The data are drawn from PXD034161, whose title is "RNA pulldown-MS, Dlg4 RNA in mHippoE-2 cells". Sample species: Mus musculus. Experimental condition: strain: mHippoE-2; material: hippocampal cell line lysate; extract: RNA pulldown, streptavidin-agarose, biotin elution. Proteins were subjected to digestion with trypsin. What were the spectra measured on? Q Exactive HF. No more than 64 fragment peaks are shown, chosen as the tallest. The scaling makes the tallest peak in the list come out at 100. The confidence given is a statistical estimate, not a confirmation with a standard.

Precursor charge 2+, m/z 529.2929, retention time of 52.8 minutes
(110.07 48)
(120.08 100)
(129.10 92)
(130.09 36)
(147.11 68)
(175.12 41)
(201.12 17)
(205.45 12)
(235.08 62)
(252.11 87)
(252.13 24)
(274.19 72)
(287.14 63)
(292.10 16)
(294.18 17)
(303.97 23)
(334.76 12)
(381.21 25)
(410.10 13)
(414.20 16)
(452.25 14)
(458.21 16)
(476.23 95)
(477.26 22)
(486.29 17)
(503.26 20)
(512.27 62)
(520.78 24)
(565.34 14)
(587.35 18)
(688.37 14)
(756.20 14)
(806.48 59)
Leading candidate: NHGLALASFK, high
Mods: none; Molecular formula: C48H76N14O13; Share of listed intensity explained: 61%; Bonds covered: 6 of 9; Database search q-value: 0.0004; Protein: tRNA-splicing endonuclease subunit Sen34 (Tsen34, Q8BMZ5); Location: 78-87; Protein's organism: Mus musculus; Neutral mass: 1056.571 Da
Assignments: 120.08 -> immonium F, 476.23 -> b5-NH3, 129.10 -> y1-H2O, 252.11 -> b2, 147.11 -> y1, 235.08 -> b2-NH3, 806.48 -> y8, 110.07 -> immonium H, 130.09 -> y1-NH3, 381.21 -> y3, 520.78 -> precursor-NH3(2+), 294.18 -> y2, 292.10 -> b3-NH3, 565.34 -> y5, 452.25 -> y4